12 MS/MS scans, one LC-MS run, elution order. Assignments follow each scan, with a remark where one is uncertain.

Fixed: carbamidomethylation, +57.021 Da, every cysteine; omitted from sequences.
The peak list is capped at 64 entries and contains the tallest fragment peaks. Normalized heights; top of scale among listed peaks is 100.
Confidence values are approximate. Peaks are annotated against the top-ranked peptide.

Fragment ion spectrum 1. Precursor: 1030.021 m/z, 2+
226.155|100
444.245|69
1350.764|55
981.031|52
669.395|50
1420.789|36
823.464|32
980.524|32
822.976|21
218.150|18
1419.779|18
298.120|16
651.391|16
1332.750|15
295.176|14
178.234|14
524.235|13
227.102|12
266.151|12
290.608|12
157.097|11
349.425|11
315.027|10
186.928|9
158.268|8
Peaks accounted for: y2 = 218.150, y4 = 444.245, y6 = 669.395, y12 = 1350.764, y6-H2O = 651.391, y12-H2O = 1332.750, y13-H3PO4 = 1419.779, y15-H3PO4 2+ = 822.976, b3-H2O = 298.120, a2 = 157.097, p-H3PO4 2+ = 980.524, PK internal = 226.155, PE internal = 227.102, p-H3PO4 2+ M+1 = 981.031, y13-H3PO4 M+1 = 1420.789
Potential peptides:
- SPMPKS[Phospho]PVEEVKPKPEAK as its M+1 isotope, 0.85
- S[Phospho]PMPKSPVEEVKPKPEAK as its M+1 isotope, 0.05
Calculated monoisotopic mass: 2057.0268 Da
Observed mass: 2058.027 Da (M+1 peak)

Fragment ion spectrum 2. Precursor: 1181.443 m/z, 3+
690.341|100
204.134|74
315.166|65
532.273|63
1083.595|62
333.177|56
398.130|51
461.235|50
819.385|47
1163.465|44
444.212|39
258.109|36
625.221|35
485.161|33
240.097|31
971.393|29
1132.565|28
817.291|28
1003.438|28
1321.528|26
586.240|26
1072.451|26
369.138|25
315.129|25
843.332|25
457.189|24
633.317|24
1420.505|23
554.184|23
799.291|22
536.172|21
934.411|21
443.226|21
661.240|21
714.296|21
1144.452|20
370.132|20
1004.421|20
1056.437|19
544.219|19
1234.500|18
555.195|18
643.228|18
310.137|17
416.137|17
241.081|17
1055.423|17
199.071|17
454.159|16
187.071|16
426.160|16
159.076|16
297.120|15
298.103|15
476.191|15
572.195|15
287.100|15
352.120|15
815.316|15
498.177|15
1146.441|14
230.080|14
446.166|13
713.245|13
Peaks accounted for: y2 = 204.134, y3 = 333.177, y4 = 461.235, y5 = 532.273, y6 = 633.317, y7 = 690.341, y8 = 819.385, y9 = 934.411, b2 = 187.071, b5 = 416.137, b8 = 661.240, y3-H2O = 315.166, y4-H2O = 443.226, y4-NH3 = 444.212, y10-H3PO4 = 1003.438, y11-H3PO4 = 1163.465, y12-H3PO4 = 1234.500, y13-H3PO4 = 1321.528, b5-H2O = 398.130, b6-H2O = 485.161, b7-H2O = 572.195, b8-H2O = 643.228, b10-H2O = 817.291, a2 = 159.076, EQ-H2O internal = 240.097, EQ internal = 258.109, GGGD internal = 287.100, EQG-H2O internal = 297.120, EQG internal = 315.129, PTEE internal = 457.189, PTEEEQ internal = 714.296
Potential peptides:
- EGGGDSSASSPTEEEQEQGEMSACS[Phospho]DEGTAQEGK as its M+1 isotope, 0.90
Calculated monoisotopic mass: 3540.2938 Da
Observed mass: 3541.307 Da (M+1 peak)

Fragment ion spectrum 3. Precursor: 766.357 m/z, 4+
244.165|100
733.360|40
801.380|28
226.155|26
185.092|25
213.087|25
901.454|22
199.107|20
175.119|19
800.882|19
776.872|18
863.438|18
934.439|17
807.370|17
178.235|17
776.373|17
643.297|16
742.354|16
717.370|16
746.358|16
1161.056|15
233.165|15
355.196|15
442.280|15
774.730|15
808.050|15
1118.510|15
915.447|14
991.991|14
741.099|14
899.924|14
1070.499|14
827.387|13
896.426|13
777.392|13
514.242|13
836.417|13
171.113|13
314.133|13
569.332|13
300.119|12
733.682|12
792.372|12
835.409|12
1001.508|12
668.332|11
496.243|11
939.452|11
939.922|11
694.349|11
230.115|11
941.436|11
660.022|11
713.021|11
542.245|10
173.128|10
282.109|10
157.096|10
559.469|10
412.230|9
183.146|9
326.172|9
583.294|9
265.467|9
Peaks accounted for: y2 = 244.165, y5 = 569.332, y14 2+ = 800.882, b2 = 199.107, b3 = 314.133, b5 = 514.242, b6 = 643.297, b8 = 827.387, y2-H2O = 226.155, y3-H2O = 355.196, y14-NH3 2+ = 792.372, y15-H3PO4 2+ = 835.409, y16-H3PO4 2+ = 899.924, y21-H3PO4 2+ = 1161.056, b5-H2O = 496.243, a2 = 171.113, PDS-H2O internal = 282.109, PDS internal = 300.119, PVE internal = 326.172, PDSLE internal = 542.245, y14 2+ M+1 = 801.380
Potential peptides:
- TPDSLEPSPLKES[Phospho]PCRDSLESSPVEPK as its M+1 isotope, 0.75
- TPDSLEPS[Phospho]PLKESPCRDSLESSPVEPK as its M+1 isotope, 0.05
- something else, 0.20
Observed mass: 3061.399 Da (M+1 peak)

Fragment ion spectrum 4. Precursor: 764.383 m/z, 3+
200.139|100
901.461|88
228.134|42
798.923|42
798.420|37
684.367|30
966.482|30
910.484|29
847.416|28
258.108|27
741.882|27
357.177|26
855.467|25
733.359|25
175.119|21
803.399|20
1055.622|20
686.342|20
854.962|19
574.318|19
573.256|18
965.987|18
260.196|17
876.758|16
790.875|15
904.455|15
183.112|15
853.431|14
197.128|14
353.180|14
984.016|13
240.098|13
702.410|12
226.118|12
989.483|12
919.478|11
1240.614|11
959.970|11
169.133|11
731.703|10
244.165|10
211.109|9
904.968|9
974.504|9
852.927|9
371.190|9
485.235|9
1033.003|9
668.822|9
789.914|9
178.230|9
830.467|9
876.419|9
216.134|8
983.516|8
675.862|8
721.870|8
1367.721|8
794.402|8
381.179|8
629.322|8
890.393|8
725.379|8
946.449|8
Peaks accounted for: y2 = 260.196, y5 = 574.318, y6 = 702.410, y7 = 830.467, y9 = 1055.622, y13 2+ = 733.359, y14 2+ = 790.875, y15 2+ = 847.416, b2 = 228.134, b3 = 357.177, b4 = 485.235, y13-H3PO4 = 1367.721, y13-H3PO4 2+ = 684.367, y14-H3PO4 2+ = 741.882, y15-H3PO4 2+ = 798.420, y16-H3PO4 2+ = 854.962, y18-H3PO4 2+ = 983.516, b2-NH3 = 211.109, a2 = 200.139, EQ-H2O internal = 240.098, EQ internal = 258.108, LEQ-H2O internal = 353.180, LEQ internal = 371.190, y15-H3PO4 2+ M+1 = 798.923, y16-H3PO4 2+ M+1 = 855.467, y18-H3PO4 2+ M+1 = 984.016
Potential peptides:
- NLEQILN[Deamidated]GGES[Phospho]PKQKGQEIK, 0.90
Calculated monoisotopic mass: 2290.1206 Da
Observed mass: 2290.127 Da

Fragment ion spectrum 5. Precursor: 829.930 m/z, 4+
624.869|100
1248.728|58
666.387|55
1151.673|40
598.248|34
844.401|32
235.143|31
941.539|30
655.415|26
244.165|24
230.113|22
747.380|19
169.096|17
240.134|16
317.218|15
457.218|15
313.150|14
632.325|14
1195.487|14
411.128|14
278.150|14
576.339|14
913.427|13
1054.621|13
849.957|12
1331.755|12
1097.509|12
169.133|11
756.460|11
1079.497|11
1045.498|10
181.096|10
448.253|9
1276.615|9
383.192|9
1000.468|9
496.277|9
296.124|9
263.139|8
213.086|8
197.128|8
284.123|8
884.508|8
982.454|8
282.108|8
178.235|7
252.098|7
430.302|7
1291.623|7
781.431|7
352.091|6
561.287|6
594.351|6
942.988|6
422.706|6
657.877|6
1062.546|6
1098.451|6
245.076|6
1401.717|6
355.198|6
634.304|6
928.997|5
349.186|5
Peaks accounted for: y3 = 317.218, y4 = 430.302, y6 = 655.415, y7 = 756.460, y8 = 884.508, y9 = 941.539, y10 = 1054.621, y11 = 1151.673, y11 2+ = 576.339, y12 = 1248.728, y12 2+ = 624.869, y13-H3PO4 = 1331.755, y13-H3PO4 2+ = 666.387, b12-NH3 = 1291.623, TQ internal = 230.113, TQT[Phospho] internal = 411.128
Potential peptides:
- QPQITM[Oxidation]IPPSAQPPRTQT[Phospho]PPLGQTPQLGLK, 0.45
- QPQIT[Phospho]M[Oxidation]IPPSAQPPRTQTPPLGQTPQLGLK, 0.30
- QPQITM[Oxidation]IPPSAQPPRT[Phospho]QTPPLGQTPQLGLK, 0.10
- QPQITM[Oxidation]IPPS[Phospho]AQPPRTQTPPLGQTPQLGLK, 0.10
Observed mass: 3315.691 Da

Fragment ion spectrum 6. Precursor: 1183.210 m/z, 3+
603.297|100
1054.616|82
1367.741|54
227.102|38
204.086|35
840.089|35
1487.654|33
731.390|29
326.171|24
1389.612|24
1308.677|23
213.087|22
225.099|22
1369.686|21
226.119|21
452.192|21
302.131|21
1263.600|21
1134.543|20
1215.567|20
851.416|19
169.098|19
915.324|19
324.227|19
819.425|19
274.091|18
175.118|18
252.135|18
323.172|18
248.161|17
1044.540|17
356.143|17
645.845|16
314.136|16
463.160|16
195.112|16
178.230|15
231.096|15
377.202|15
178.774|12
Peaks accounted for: y2 = 248.161, y3 = 377.202, y5 = 603.297, y6 = 731.390, y9 = 1054.616, y12 = 1367.741, b2 = 225.099, b5-H3PO4 = 452.192, b9-H3PO4 = 915.324, PTD internal = 314.136, PIL internal = 324.227, DPI internal = 326.171, PEE internal = 356.143
Potential peptides:
- HSGTS[Phospho]PQAS[Phospho]PALLTEEGSPTAPTDPILKPEETK as its M+1 isotope, 0.50
- HSGTS[Phospho]PQASPALLTEEGS[Phospho]PTAPTDPILKPEETK as its M+1 isotope, 0.10
- HSGT[Phospho]SPQAS[Phospho]PALLTEEGSPTAPTDPILKPEETK as its M+1 isotope, 0.05
- HSGTSPQAS[Phospho]PALLTEEGS[Phospho]PTAPTDPILKPEETK as its M+1 isotope, 0.05
- something else, 0.30
Observed mass: 3546.608 Da (M+1 peak)

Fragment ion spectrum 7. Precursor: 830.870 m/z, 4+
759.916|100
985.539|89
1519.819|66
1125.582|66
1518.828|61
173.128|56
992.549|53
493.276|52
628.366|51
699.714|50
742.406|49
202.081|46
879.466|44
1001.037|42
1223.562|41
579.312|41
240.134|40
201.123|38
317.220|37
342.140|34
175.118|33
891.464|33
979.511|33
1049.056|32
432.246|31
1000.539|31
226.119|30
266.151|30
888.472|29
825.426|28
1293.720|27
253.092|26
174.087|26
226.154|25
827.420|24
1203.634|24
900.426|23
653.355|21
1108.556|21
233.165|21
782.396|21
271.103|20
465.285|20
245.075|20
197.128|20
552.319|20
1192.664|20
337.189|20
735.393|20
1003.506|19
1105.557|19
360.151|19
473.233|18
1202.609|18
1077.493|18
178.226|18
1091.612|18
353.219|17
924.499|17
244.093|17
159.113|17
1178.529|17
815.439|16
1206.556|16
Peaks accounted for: y1 = 175.118, y8 = 888.472, y9 = 985.539, y9 2+ = 493.276, y17 2+ = 900.426, b2 = 201.123, a2 = 173.128
Potential peptides:
- SLAES[Phospho]IDEALNCHPSGPMSEEPGSAQLEKR as its M+1 isotope, 0.45
- SLAES[Phospho]IDEALN[Deamidated]CHPSGPMSEEPGSAQLEKR, 0.05
- something else, 0.50
Observed mass: 3319.451 Da (M+1 peak)

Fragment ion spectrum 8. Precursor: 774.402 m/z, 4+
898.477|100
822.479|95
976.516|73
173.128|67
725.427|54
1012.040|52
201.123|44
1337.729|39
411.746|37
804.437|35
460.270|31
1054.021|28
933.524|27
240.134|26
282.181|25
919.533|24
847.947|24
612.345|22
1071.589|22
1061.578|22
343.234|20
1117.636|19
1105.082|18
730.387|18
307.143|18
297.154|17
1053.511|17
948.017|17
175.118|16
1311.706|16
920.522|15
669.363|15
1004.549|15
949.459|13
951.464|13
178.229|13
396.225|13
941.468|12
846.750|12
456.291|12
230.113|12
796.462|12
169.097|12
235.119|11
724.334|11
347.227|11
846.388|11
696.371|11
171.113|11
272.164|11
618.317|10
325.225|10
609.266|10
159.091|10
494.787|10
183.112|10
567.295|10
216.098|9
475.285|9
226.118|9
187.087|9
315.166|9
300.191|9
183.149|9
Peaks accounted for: y1 = 175.118, y4 = 456.291, y7 = 725.427, y8 = 822.479, y8 2+ = 411.746, y9 = 919.533, y9 2+ = 460.270, b2 = 201.123, b12 = 1311.706, b2-H2O = 183.112, b3-H2O = 240.134, b13-NH3 2+ = 696.371, a2 = 173.128, APL internal = 282.181
Potential peptides:
- LSGINEIPRPFSPPVTSNTS[Phospho]PPPTAPLAR as its M+1 isotope, 0.55
- LSGINEIPRPFSPPVTS[Phospho]NTSPPPTAPLAR as its M+1 isotope, 0.15
- LSGINEIPRPFSPPVT[Phospho]SNTSPPPTAPLAR as its M+1 isotope, 0.05
- LSGINEIPRPFSPPVTSNT[Phospho]SPPPTAPLAR as its M+1 isotope, 0.05
- something else, 0.20
Observed mass: 3093.579 Da (M+1 peak)

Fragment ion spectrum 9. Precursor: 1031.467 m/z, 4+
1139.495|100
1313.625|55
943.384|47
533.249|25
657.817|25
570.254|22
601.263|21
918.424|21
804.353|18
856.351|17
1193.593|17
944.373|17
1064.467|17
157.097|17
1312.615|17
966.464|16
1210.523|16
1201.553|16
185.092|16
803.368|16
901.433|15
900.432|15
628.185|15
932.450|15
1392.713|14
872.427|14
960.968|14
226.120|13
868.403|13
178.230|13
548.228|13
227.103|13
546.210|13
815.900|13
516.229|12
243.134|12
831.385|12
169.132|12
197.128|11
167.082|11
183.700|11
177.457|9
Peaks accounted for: y4 = 533.249, y6 = 856.351, y7 = 943.384, y9 = 1139.495, y9 2+ = 570.254, y10 = 1210.523, y14 2+ = 803.368, b2 = 185.092, y4-NH3 = 516.229, b2-H2O = 167.082, a2 = 157.097
Potential peptides:
- SPSPTLSYYSSGLHNIITQSDTS[Phospho]PPNSAPVSCYPCTR as its M+1 isotope, 0.10
- SPS[Phospho]PTLSYYSSGLHNIITQSDTSPPNSAPVSCYPCTR as its M+1 isotope, 0.10
- S[Phospho]PSPTLSYYSSGLHNIITQSDTSPPNSAPVSCYPCTR as its M+1 isotope, 0.05
- SPSPTLS[Phospho]YYSSGLHNIITQSDTSPPNSAPVSCYPCTR as its M+1 isotope, 0.05
- something else, 0.70
Observed mass: 4121.839 Da (M+1 peak)

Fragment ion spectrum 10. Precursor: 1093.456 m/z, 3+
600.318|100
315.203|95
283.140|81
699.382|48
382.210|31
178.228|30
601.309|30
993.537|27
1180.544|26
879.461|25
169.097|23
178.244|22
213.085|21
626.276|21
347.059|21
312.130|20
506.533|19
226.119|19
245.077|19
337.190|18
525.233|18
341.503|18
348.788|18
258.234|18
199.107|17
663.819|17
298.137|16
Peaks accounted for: y3 = 315.203, y6 = 600.318, y7 = 699.382, b2 = 245.077, b6 = 626.276, PGQ internal = 283.140, PGQV internal = 382.210
Potential peptides:
- EDPGQVSSFFNSEEAES[Phospho]GEDEDIVGPMPAK as its M+1 isotope, 0.20
- EDPGQVSS[Phospho]FFNSEEAESGEDEDIVGPMPAK as its M+1 isotope, 0.15
- EDPGQVS[Phospho]SFFNSEEAESGEDEDIVGPMPAK as its M+1 isotope, 0.10
- EDPGQVSSFFNS[Phospho]EEAESGEDEDIVGPMPAK as its M+1 isotope, 0.10
- something else, 0.45
Observed mass: 3277.346 Da (M+1 peak)

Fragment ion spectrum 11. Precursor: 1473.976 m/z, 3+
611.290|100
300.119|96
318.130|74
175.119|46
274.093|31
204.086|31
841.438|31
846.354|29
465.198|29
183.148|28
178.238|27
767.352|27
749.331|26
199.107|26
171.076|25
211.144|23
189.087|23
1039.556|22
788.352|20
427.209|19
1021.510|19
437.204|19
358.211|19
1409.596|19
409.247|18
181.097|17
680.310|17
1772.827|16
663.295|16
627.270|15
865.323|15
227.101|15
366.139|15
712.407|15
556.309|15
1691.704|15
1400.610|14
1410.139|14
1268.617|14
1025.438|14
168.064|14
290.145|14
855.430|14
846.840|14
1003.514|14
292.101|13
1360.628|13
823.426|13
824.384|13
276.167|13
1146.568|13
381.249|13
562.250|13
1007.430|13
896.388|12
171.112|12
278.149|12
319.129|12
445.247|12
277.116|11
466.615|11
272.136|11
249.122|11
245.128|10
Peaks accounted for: y1 = 175.119, y2 = 290.145, y3 = 427.209, y5 = 611.290, y7 = 865.323, y14 = 1691.704, y14 2+ = 846.354, b2 = 189.087, b3 = 318.130, b4 = 465.198, b5 = 562.250, b6 = 663.295, y2-H2O = 272.136, y6-H3PO4 = 680.310, y7-H3PO4 = 767.352, y8-H3PO4 = 896.388, y9-H3PO4 = 1025.438, y26-NH3 2+ = 1409.596, b2-H2O = 171.076, b3-H2O = 300.119, b8-H2O = 855.430, b11-H3PO4 = 1146.568, a4 = 437.204, VA internal = 171.112, PT-H2O internal = 181.097, PL-CO internal = 183.148, PT internal = 199.107, PL internal = 211.144, EP internal = 227.101, FP internal = 245.128, EF-CO internal = 249.122, EF internal = 277.116, PLF internal = 358.211, PTPL internal = 409.247, PTPLF internal = 556.309
Potential peptides:
- TSEFPTPLFS[Phospho]GPLEPVACGSVISEGSPLTEQEESS[Phospho]PSHDR as its M+2 isotope, 0.30
- TSEFPTPLFSGPLEPVACGSVISEGS[Phospho]PLTEQEESS[Phospho]PSHDR as its M+2 isotope, 0.25
- TSEFPTPLFSGPLEPVACGSVIS[Phospho]EGSPLTEQEESS[Phospho]PSHDR as its M+2 isotope, 0.15
- TSEFPT[Phospho]PLFSGPLEPVACGSVISEGSPLTEQEESS[Phospho]PSHDR as its M+2 isotope, 0.10
- something else, 0.20
Observed mass: 4418.906 Da (M+2 peak)

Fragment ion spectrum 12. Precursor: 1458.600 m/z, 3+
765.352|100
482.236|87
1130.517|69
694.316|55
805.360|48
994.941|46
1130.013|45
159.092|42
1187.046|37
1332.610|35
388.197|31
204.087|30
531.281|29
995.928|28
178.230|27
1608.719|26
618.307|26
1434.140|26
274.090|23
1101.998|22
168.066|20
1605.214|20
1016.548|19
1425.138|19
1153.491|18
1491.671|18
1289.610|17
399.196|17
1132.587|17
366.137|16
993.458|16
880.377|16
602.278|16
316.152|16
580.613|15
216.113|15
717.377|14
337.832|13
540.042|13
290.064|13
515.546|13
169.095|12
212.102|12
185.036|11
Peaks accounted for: y4 = 482.236, y6 = 694.316, y7 = 765.352, y8 = 880.377, y9 = 993.458, y10 = 1153.491, y15 = 1608.719, y19 2+ = 994.941, y22 2+ = 1130.013, b5 = 602.278, b3-H2O = 212.102, immonium W = 159.092, y22 2+ M+1 = 1130.517
Potential peptides:
- ATGWWS[Phospho]SDDNLDS[Phospho]DSGFLGGRPPGEPGGPFCLDAPDGSYR as its M+1 isotope, 0.20
- ATGWWS[Phospho]SDDNLDSDS[Phospho]GFLGGRPPGEPGGPFCLDAPDGSYR as its M+1 isotope, 0.15
- ATGWWSS[Phospho]DDNLDS[Phospho]DSGFLGGRPPGEPGGPFCLDAPDGSYR as its M+1 isotope, 0.15
- ATGWWSS[Phospho]DDNLDSDS[Phospho]GFLGGRPPGEPGGPFCLDAPDGSYR as its M+1 isotope, 0.15
- something else, 0.35
Observed mass: 4372.778 Da (M+1 peak)

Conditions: Derived from Mus musculus. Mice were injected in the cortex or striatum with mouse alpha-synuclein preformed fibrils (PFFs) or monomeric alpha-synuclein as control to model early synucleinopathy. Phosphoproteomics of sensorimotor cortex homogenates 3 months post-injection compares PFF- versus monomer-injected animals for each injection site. Sample details: strain: C57; material: sensorimotor cortex homogenate; treatment: alpha-synuclein preformed fibrils; time: 3 months post-injection; extract: phosphopeptide enrichment (PolyMAC). Protein cleavage by trypsin. Fragment spectra were generated by HCD and measured on Orbitrap Fusion Lumos.